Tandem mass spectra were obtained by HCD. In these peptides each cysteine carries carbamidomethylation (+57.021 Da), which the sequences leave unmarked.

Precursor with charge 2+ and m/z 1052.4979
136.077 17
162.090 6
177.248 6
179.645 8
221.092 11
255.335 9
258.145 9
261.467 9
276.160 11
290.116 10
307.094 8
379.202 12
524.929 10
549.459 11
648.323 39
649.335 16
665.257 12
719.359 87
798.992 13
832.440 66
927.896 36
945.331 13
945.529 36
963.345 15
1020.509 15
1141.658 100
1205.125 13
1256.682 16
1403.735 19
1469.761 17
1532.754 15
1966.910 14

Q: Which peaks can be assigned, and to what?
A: imm. Y = 136.08, b(2) = 221.09, y(2)-H2O = 258.15, y(2) = 276.16, b(3)-H2O = 290.12, y(6) = 648.32, y(7) = 719.36, y(8) = 832.44, b(8)-H2O = 945.33, y(9) = 945.53, b(8) = 963.35, y(11) = 1141.66, y(12) = 1256.68, y(13) = 1403.74, y(14) = 1532.75

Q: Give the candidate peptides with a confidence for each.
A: YGSYTEM(+15.99)DPVIIASEGVEK 99%